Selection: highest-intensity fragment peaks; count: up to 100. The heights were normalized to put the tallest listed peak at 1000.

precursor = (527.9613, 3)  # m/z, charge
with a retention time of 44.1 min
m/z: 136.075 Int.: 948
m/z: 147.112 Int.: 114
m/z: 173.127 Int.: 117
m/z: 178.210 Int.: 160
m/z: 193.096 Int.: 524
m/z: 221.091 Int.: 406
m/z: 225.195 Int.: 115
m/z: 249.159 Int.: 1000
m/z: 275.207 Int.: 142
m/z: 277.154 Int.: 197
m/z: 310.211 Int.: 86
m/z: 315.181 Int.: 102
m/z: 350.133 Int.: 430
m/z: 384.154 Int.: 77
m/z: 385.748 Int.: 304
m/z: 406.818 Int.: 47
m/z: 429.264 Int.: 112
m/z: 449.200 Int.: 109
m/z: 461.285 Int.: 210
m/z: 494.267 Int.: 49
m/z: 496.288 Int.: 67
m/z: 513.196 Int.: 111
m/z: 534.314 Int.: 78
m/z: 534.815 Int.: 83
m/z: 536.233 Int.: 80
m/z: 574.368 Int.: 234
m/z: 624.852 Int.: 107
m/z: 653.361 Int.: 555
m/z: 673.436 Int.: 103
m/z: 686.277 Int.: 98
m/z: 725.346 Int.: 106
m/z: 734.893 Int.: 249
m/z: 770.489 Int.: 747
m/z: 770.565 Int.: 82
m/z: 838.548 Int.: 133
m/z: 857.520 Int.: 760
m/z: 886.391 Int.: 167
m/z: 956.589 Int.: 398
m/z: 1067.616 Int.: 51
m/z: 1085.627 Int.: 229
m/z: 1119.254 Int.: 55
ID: LYGYEVSPVLWKK (prob. 99%)
Modifications: none
Chemical formula: C78H116N16O19
Error: +1.1 ppm
Intensity explained: 89%
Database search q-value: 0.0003
Source protein: DNA topoisomerase 1 (topA, A0R5D9)
Marked peaks: 136.075 [imm. Y] | 147.112 [y1] | 193.096 [internal YG-CO] | 221.091 [internal YG] | 249.159 [a2] | 275.207 [y2] | 277.154 [b2] | 310.211 [internal PVL] | 315.181 [internal WK] | 350.133 [internal GYE] | 384.154 [internal YGY] | 385.748 [y6(2+)] | 429.264 [y7(2+)] | 449.200 [internal GYEV] | 461.285 [y3] | 496.288 [internal PVLW] | 513.196 [internal YGYE] | 534.314 [y9-H2O(2+)] | 534.815 [y9-H2O(2+) M+1] | 574.368 [y4] | 624.852 [y10(2+)] | 653.361 [y11(2+)] | 673.436 [y5] | 725.346 [b6] | 734.893 [y12(2+)] | 770.489 [y6] | 857.520 [y7] | 956.589 [y8] | 1067.616 [y9-H2O] | 1085.627 [y9]

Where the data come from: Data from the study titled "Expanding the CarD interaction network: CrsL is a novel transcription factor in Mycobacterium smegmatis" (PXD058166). This sample is of Mycolicibacterium smegmatis origin. The sample: material: cells; genotype: ApeB-FLAG; treatment: anhydrotetracycline induction; dose: 10 ng/mL anhydrotetracycline; time: exponential phase (6 h); medium: Middlebrook 7H9 with 0.2% glycerol and 0.05% Tween 80; extract: anti-FLAG immunoprecipitation eluate. The peptides come from proteins digested with trypsin. Instrument and fragmentation method: Orbitrap Fusion Lumos, HCD.